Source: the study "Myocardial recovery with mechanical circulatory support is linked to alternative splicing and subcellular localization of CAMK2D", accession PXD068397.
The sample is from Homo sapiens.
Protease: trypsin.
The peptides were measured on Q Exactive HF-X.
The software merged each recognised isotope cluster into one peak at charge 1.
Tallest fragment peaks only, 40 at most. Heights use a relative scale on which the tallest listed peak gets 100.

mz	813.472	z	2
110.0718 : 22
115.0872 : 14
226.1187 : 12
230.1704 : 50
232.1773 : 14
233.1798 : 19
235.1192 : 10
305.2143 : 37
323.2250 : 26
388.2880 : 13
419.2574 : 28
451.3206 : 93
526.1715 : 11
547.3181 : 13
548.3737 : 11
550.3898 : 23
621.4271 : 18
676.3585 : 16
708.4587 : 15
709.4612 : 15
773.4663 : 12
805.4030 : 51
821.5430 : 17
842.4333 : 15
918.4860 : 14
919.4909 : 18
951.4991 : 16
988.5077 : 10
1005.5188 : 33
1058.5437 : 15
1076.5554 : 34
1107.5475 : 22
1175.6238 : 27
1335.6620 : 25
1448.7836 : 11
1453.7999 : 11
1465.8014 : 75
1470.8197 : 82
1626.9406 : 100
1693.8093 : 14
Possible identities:
  (tmtpro)-NQEQ(deam)LSAVK(tmtpro) [0.99]
Molecular formula: C58[13C]14H122N14[15N]4O23 | Bonds covered: 8 of 8 | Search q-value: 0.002
Annotation: [(451.3206, "y1"), (550.3898, "y2"), (621.4271, "y3"), (708.4587, "y4"), (821.5430, "y5"), (419.2574, "b1"), (547.3181, "b2"), (676.3585, "b3"), (805.4030, "b4"), (918.4860, "b5"), (1005.5188, "b6"), (1076.5554, "b7"), (1175.6238, "b8"), (1058.5437, "b7-H2O"), (305.2143, "whole tag")]